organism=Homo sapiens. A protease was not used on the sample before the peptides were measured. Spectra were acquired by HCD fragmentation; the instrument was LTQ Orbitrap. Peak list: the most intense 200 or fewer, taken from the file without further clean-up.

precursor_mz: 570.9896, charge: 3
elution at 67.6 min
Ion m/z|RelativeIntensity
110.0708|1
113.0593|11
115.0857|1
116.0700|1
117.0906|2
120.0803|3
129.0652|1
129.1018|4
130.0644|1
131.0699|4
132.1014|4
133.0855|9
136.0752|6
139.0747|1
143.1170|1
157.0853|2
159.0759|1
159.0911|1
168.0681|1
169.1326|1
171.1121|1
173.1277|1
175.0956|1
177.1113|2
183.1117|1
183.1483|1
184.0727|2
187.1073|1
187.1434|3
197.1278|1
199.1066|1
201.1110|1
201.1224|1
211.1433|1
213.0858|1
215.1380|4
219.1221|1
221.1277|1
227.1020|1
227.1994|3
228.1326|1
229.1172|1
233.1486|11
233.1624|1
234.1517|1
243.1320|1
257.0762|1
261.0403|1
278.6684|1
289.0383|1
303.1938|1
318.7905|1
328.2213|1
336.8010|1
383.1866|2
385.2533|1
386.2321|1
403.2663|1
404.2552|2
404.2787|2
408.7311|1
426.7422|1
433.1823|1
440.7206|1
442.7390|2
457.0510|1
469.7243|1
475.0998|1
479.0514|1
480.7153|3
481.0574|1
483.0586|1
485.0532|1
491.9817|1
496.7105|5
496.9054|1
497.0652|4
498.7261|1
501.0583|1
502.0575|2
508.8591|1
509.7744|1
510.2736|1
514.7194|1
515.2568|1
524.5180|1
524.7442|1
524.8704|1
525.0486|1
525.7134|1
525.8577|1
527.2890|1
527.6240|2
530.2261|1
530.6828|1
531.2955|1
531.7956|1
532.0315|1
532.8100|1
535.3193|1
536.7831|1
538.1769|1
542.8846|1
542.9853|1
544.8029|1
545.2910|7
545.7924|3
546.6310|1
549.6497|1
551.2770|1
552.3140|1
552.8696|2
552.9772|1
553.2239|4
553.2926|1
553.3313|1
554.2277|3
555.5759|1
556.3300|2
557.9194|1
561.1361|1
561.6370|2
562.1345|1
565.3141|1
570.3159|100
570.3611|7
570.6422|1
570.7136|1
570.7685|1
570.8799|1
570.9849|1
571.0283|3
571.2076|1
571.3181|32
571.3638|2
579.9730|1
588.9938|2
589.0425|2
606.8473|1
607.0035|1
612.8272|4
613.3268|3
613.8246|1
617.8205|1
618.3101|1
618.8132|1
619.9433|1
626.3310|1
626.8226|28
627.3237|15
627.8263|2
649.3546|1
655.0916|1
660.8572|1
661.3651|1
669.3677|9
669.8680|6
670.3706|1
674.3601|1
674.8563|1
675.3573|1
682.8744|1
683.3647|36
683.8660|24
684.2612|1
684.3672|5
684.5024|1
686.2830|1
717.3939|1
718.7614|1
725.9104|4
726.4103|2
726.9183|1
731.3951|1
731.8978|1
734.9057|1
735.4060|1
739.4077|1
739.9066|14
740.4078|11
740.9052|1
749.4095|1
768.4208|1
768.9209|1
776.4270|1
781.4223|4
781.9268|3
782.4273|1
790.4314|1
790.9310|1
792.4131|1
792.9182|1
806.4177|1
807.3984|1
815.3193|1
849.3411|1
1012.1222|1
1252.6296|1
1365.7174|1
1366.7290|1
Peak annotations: 120.0803 = imm F | 132.1014 = y1 | 136.0752 = imm Y | 187.1073 = int VS | 215.1380 = y2-H2O | 233.1486 = y2 | 234.1517 = y2 M+1 | 278.6684 = b4^2+ | 328.2213 = y3-H2O | 509.7744 = b8^2+ | 510.2736 = b8^2+ M+1 | 536.7831 = b9-NH3^2+ | 545.2910 = b9^2+ | 545.7924 = b9^2+ M+1 | 556.3300 = b4 | 565.3141 = p-NH3^3+ | 570.9849 = p^3+ | 617.8205 = b10-H2O^2+ | 618.3101 = b10-NH3^2+ | 618.8132 = b10-NH3^2+ M+1 | 626.8226 = b10^2+ | 627.3237 = b10^2+ M+1 | 627.8263 = b10^2+ M+2 | 674.3601 = b11-H2O^2+ | 674.8563 = b11-NH3^2+ | 675.3573 = b11-NH3^2+ M+1 | 683.3647 = b11^2+ | 683.8660 = b11^2+ M+1 | 684.3672 = b11^2+ M+2 | 731.3951 = b12-NH3^2+ | 731.8978 = b12-NH3^2+ M+1 | 739.9066 = b12^2+ | 740.4078 = b12^2+ M+1 | 740.9052 = b12^2+ M+2 | 781.4223 = b13-H2O^2+ | 781.9268 = b13-H2O^2+ M+1 | 782.4273 = b13-H2O^2+ M+2 | 790.4314 = b13^2+ | 790.9310 = b13^2+ M+1 | 1252.6296 = b10 | 1365.7174 = b11 | 1366.7290 = b11 M+1
Best match: RRKDFVSEAYLITL (50%); or RRKDFVSEAYLLTL (50%)
Measured neutral mass: 1709.947 Da